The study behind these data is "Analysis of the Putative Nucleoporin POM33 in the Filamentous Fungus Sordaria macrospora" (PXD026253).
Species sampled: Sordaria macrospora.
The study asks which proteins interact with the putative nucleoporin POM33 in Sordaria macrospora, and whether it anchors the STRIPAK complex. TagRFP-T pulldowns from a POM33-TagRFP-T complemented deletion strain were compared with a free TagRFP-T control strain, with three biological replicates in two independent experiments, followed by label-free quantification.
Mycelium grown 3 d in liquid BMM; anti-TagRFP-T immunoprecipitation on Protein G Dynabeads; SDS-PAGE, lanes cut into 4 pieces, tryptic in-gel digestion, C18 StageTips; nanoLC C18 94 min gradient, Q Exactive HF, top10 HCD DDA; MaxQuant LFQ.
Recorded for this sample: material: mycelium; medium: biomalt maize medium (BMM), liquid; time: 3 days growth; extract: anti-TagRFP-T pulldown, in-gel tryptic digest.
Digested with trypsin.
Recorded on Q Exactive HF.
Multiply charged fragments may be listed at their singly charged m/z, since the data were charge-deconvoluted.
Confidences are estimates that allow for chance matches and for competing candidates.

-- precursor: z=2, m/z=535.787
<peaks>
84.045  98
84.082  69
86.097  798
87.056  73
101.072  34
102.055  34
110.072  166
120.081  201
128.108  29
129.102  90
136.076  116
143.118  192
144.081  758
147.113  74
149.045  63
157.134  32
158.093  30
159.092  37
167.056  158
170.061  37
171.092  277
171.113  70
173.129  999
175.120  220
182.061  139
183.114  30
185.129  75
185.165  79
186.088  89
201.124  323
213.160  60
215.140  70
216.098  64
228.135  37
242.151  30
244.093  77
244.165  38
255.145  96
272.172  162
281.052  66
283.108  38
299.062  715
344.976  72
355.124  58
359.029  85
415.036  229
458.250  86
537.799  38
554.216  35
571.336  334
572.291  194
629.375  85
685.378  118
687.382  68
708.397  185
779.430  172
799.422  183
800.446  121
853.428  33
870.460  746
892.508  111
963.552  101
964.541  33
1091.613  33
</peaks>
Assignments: 175.120 y1+, 272.172 y2+, 458.250 y3+, 572.291 y4+, 685.378 y5+, 870.460 y7+, 201.124 b2+, 799.422 b7+, 158.093 y1-NH3+, 255.145 y2-NH3+, 853.428 y7-NH3+, 183.114 b2-H2O+, 173.129 a2+, 244.165 a3+, 157.134 internal-IA-CO, 185.129 internal-IA, 186.088 internal-AN, 228.135 internal-NL, 86.097 imm(L/I), 87.056 imm(N), 159.092 imm(W)
Candidate peptides:
#1 SIANLNWPR: 0.90
Modifications: none
Formula: C48H75N15O13
Matched intensity: 44%
Bonds covered: 6 of 8
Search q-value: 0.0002
Protein match: methylcrotonoyl-CoA carboxylase (SMACR_05026, A0A8S9A7U3)
Location: 345-353
Species: Sordaria macrospora
Precursor neutral mass: 1069.559 Da